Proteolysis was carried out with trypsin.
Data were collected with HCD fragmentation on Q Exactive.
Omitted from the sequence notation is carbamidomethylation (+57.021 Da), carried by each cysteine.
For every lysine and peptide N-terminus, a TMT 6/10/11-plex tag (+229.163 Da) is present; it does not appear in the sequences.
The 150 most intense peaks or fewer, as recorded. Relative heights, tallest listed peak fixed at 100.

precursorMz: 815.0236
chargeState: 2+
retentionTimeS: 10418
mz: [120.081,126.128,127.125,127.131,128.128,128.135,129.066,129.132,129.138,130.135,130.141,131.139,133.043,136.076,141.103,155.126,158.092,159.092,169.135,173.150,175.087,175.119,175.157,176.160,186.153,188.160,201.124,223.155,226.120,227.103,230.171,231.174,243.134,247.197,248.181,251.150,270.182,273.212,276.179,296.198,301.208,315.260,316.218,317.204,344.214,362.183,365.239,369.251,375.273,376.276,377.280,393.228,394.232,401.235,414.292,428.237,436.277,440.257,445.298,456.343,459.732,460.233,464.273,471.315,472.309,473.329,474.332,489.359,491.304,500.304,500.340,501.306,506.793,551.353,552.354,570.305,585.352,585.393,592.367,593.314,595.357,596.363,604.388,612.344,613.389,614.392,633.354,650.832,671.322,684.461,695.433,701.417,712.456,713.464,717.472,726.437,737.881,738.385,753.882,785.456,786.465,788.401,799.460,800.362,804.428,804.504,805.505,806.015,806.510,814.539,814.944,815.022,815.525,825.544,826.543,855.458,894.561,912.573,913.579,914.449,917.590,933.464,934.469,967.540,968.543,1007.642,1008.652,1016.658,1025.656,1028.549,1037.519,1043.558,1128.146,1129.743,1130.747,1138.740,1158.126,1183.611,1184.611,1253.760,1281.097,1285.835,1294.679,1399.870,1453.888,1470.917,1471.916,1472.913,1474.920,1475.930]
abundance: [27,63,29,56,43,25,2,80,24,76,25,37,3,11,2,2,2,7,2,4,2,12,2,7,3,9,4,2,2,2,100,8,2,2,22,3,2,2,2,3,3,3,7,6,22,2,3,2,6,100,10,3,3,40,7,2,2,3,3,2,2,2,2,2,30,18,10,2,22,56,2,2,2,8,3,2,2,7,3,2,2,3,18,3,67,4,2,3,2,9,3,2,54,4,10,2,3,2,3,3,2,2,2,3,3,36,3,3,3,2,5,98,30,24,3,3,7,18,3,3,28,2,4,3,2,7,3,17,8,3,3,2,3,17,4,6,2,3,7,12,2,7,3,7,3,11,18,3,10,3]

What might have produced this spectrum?
NGVLVLSLLDK 0.99

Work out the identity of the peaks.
{"376.28": "y1", "491.30": "y2", "604.39": "y3", "717.47": "y4", "804.50": "y5", "917.59": "y6", "1016.66": "y7", "1129.74": "y8", "1285.84": "y10", "344.21": "b1", "401.24": "b2", "500.30": "b3", "613.39": "b4", "712.46": "b5", "825.54": "b6", "912.57": "b7", "1025.66": "b8", "1138.74": "b9", "1253.76": "b10", "596.36": "b4-NH3", "695.43": "b5-NH3", "894.56": "b7-H2O", "1007.64": "b8-H2O", "316.22": "a1", "472.31": "a3", "585.39": "a4", "684.46": "a5", "806.02": "parent-H2O(2+)", "815.02": "parent(2+)", "201.12": "int. LS", "270.18": "int. GVL", "369.25": "int. GVLV", "230.17": "tag ion", "126.13": "reporter ion", "127.13": "reporter ion", "127.13": "reporter ion", "128.13": "reporter ion", "128.14": "reporter ion", "129.13": "reporter ion", "129.14": "reporter ion", "130.14": "reporter ion", "130.14": "reporter ion", "131.14": "reporter ion", "231.17": "tag ion+i", "377.28": "y1+i", "501.31": "b3+i", "614.39": "b4+i", "713.46": "b5+i", "805.51": "y5+i", "806.51": "parent-H2O(2+)+i", "815.53": "parent(2+)+i", "826.54": "b6+i", "913.58": "b7+i", "1008.65": "b8-H2O+i", "1130.75": "y8+i"}

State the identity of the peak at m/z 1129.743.
m/z 1129.743 is due to y8, that is, the last 8 residues (LVLSLLDK), charge 1+.

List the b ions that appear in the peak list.
b1, b2, b3, b4, b5, b6, b7, b8, b9 and b10.